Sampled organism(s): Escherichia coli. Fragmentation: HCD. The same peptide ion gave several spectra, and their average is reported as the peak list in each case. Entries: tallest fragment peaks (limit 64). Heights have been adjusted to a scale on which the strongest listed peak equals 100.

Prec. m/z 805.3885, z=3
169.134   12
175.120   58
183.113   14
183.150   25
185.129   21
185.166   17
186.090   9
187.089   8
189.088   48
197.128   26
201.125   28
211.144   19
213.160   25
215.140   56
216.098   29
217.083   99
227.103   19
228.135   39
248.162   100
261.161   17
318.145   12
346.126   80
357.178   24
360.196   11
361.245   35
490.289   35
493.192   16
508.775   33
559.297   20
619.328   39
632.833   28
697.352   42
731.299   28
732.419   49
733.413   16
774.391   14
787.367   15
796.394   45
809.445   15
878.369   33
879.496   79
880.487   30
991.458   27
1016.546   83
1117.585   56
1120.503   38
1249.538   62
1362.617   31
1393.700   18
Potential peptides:
* GEGNKAFTSEEFTHFLEELTK 99%
Mods: none
Cleavages seen: 10 of 20
Peak identities: y2 (248.162), internal-SE (217.083), y8 (1016.546), internal-SEE (346.126), y7 (879.496), internal-LT (215.140), y9 (1117.585), y6 (732.419), internal-TS (189.088), y13-18(2+) (796.394), y11(2+) (697.352), y5 (619.328), y4 (490.289), y3 (361.245), y8(2+) (508.775), y7 M+1 (880.487), a3 (216.098), y10(2+) (632.833), internal-LT-18 (197.128), y9(2+) (559.297), y11 (1393.700), internal-FL (261.161), y6 M+1 (733.413), internal-SEEF (493.192), b8-18 (787.367)